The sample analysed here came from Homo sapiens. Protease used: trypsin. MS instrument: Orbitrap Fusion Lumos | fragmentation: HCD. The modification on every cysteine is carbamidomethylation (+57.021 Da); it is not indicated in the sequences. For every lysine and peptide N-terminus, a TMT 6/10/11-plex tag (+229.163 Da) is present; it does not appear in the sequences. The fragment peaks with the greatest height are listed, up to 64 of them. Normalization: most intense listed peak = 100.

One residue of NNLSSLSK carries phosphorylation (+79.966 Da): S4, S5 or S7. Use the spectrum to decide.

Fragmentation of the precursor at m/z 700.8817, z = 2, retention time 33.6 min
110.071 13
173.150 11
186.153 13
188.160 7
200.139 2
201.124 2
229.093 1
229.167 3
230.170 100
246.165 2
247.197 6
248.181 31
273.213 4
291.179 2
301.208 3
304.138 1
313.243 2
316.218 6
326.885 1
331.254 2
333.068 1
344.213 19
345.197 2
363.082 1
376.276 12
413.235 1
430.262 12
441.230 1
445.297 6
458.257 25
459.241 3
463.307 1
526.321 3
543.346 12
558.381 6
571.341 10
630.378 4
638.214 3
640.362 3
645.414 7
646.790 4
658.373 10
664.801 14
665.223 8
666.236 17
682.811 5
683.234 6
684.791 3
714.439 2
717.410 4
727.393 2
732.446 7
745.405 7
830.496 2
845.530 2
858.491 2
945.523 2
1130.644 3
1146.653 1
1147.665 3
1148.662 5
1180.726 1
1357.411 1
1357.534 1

S7 is the site: NNLSSLS(ph)K. With the modification on S7 there is a fit to b5 at 745.405 and b6 at 858.491; with it on S5 there is not. Placement on S7 fits b4 at 658.373, b5 at 745.405 and b6 at 858.491; placement on S4 does not.

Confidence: near certain
Fragment ions: 376.28 = y1, 344.21 = b1, 458.26 = b2, 571.34 = b3, 658.37 = b4, 745.41 = b5, 858.49 = b6, 445.30 = y2-H3PO4, 558.38 = y3-H3PO4, 645.41 = y4-H3PO4, 732.45 = y5-H3PO4, 845.53 = y6-H3PO4, 441.23 = b2-NH3, 640.36 = b4-H2O, 727.39 = b5-H2O, 316.22 = a1, 430.26 = a2, 543.35 = a3, 630.38 = a4, 717.41 = a5, 830.50 = a6, 230.17 = tag ion